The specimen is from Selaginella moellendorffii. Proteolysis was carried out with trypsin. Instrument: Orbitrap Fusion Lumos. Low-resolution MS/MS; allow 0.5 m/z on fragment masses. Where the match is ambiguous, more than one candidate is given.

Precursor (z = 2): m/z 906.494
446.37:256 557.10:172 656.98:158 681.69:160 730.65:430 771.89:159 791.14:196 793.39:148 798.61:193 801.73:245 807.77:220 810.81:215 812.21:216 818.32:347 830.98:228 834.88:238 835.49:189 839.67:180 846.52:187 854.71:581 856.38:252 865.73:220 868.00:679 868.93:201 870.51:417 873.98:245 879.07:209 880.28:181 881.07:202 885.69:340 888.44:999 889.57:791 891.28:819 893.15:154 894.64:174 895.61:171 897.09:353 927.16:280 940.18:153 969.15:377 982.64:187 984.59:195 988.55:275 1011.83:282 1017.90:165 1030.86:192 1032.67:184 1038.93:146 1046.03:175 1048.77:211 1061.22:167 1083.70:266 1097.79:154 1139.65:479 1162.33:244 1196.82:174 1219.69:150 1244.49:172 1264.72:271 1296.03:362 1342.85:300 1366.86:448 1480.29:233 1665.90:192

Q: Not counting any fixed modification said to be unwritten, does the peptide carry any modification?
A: Yes, the peptide carries acetylation on the N-terminus.

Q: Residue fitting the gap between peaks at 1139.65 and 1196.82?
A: The spacing of 57.17 matches glycine (G), whose residue mass is 57.02.

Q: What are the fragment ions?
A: {"y3": 446.37, "y7": 730.65, "y8": 801.73, "b8": 681.69, "b12": 1011.83, "b14": 1139.65, "b15": 1196.82, "b16": 1296.03, "b17": 1366.86, "b19": 1665.90, "y9-18": 854.71, "precursor-18^2": 897.09}

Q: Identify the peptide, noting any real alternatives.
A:
1) [+42.0106]-ALAGIAAAGAMAAGGVALWK (98%)

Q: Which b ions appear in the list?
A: b8, b12, b14, b15, b16, b17 and b19.

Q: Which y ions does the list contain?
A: y3, y7 and y8.

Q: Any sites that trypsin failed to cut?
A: It has none.

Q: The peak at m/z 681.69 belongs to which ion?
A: The signal at m/z 681.69 corresponds to b8, namely the first 8 residues (ALAGIAAA), charge 1+.